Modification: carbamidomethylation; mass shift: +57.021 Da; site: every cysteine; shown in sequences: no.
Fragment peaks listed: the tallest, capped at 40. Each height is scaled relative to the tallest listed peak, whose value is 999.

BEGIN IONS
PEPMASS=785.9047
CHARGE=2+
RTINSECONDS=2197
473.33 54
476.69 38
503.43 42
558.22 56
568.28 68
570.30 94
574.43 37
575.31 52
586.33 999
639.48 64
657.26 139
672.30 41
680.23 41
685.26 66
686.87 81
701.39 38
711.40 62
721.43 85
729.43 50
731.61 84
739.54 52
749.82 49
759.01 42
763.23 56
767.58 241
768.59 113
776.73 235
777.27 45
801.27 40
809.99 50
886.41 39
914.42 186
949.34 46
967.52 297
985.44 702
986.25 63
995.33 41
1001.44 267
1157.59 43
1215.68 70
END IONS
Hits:
1. VQQTISEGAAPPGSTK 0.90
Modified residues: none
Theoretical neutral mass: 1569.7999 Da
Mass error: -3.2 ppm
Explained intensity: 67%
Bonds covered: 4 of 15
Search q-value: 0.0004
Interpreted peaks:
m/z 568.28: y6-H2O
m/z 570.30: b5
m/z 586.33: y6
m/z 657.26: y7 or b6
m/z 672.30: y14^2
m/z 711.40: y8-NH3
m/z 776.73: p-H2O^2
m/z 886.41: a9
m/z 914.42: y10 or b9
m/z 967.52: b10-H2O
m/z 985.44: b10
m/z 986.25: b10 isotope
m/z 1001.44: y11
m/z 1215.68: y13

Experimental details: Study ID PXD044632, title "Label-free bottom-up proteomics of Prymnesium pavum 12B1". The sample material stems from Prymnesium parvum. The sample: strain: 12B1; material: lyophilized cell pellet; extract: tryptic peptides (urea/SDS lysate). The peptides result from digestion with trypsin. How were the spectra acquired? On Orbitrap Fusion, using CID. Low-resolution MS/MS; allow 0.5 m/z on fragment masses.